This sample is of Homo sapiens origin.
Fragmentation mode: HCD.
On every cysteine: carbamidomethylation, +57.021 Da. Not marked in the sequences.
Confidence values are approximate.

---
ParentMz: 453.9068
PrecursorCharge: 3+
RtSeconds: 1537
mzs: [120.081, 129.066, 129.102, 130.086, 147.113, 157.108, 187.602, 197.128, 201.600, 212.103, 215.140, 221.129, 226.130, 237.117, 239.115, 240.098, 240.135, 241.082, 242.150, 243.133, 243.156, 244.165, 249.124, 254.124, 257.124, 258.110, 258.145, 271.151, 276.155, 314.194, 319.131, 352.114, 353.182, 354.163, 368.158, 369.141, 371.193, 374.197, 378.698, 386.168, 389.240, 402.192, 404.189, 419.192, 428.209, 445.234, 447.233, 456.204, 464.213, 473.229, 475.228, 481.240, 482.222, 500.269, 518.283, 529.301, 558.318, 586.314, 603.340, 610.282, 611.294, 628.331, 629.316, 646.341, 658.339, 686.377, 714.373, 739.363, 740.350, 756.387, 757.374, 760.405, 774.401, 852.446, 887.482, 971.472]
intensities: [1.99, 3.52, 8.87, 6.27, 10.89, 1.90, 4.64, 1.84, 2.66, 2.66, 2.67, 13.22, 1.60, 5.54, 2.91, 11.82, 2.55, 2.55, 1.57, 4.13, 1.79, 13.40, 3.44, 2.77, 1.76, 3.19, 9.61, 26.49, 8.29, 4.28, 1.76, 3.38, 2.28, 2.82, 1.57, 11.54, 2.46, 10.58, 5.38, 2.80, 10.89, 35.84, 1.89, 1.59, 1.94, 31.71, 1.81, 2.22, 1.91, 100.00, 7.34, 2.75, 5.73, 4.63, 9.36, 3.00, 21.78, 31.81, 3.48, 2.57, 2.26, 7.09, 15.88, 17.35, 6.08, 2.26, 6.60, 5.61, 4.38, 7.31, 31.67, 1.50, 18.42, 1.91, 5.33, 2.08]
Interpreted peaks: {"147.113": "y1", "276.155": "y2", "389.240": "y3", "518.283": "y4", "646.341": "y5", "774.401": "y6", "887.482": "y7", "271.151": "b2", "402.192": "b3", "201.600": "b3^2", "473.229": "b4", "237.117": "b4^2", "586.314": "b5", "714.373": "b6", "971.472": "b8", "129.102": "y1-H2O", "130.086": "y1-NH3", "258.145": "y2-H2O", "500.269": "y4-H2O", "628.331": "y5-H2O", "629.316": "y5-NH3", "756.387": "y6-H2O", "757.374": "y6-NH3", "378.698": "y6-H2O^2", "254.124": "b2-NH3", "456.204": "b4-NH3", "243.156": "a2", "374.197": "a3", "445.234": "a4", "558.318": "a5", "686.377": "a6", "215.140": "internal-EL-CO", "240.098": "internal-QE-H2O", "242.150": "internal-IQ", "243.133": "internal-EL", "257.124": "internal-QQ", "258.110": "internal-QE", "353.182": "internal-QEL-H2O", "368.158": "internal-QQE-H2O", "371.193": "internal-QEL", "386.168": "internal-QQE"}
Matches:
1. RNMAIQQELEK, 0.99
Molecular formula: C56H98N18O19S | Calculated monoisotopic mass: 1358.6976 Da | Matched intensity: 79%